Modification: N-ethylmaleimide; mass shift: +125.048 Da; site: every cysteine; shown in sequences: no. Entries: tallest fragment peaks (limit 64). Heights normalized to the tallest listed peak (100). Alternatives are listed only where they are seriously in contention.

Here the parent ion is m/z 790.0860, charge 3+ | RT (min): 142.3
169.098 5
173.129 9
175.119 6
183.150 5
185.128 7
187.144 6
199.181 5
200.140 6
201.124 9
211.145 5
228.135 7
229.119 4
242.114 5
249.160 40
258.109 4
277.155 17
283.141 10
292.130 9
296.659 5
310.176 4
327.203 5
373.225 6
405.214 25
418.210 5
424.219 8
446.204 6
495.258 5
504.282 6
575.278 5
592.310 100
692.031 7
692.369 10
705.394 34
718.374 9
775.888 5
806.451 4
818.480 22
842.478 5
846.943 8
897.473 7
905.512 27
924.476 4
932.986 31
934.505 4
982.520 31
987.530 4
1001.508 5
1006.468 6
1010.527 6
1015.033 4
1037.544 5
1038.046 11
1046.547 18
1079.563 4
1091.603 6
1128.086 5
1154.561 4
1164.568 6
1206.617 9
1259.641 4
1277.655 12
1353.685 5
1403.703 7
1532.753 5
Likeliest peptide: LYQVATNPFKDWSILPANYK
P(correct): 98%
Precursor mass error: +4.2 ppm; Share of listed intensity explained: 79%; Cleavages seen: 15 of 19; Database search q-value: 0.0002; Protein match: Relative of woc, isoform C (row, A0A0B4KER0); Protein positions: 569-588; Organism: Drosophila melanogaster; Precursor neutral mass: 2367.236 Da
Fragment assignments: internal PA = 169.098 | internal SI-28 = 173.129 | internal LP-28 = 183.150 | internal QV-28 = 200.140 | internal SI = 201.124 | internal LP = 211.145 | internal QV = 228.135 | a2 = 249.160 | b2 = 277.155 | internal PAN = 283.141 | internal YQ = 292.130 | y5(2+) = 296.659 | y2 = 310.176 | internal PFK = 373.225 | b3 = 405.214 | y3 = 424.219 | internal PANY = 446.204 | y4 = 495.258 | b4 = 504.282 | y5-17 = 575.278 | y5 = 592.310 | y6 = 705.394 | b13(2+) = 775.888 | y7 = 818.480 | y14(2+) = 846.943 | y15(2+) = 897.473 | y8 = 905.512 | y16-17(2+) = 924.476 | y16(2+) = 932.986 | y17(2+) = 982.520 | y18-18(2+) = 1037.544 | y18-18(2+)+i = 1038.046 | y18(2+) = 1046.547 | y19(2+) = 1128.086 | y10 = 1206.617 | b11-18 = 1259.641 | b11 = 1277.655 | b13-18 = 1532.753

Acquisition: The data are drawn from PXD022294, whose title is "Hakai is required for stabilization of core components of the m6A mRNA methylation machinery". The sample was prepared from Drosophila melanogaster. The study asks how the E3 ubiquitin ligase Hakai contributes to the m6A mRNA methyltransferase complex in Drosophila S2R+ cells. Proteome analyses compared Hakai-depleted cells with lacZ dsRNA control cells using SILAC forward and reverse label swaps, and label-free proteomes were acquired for control knockdowns. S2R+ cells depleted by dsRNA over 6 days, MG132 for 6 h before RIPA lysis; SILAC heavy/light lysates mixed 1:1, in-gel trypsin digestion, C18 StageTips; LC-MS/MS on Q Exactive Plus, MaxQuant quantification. The digestion used trypsin. The spectra come from Q Exactive Plus, and fragmentation was by HCD.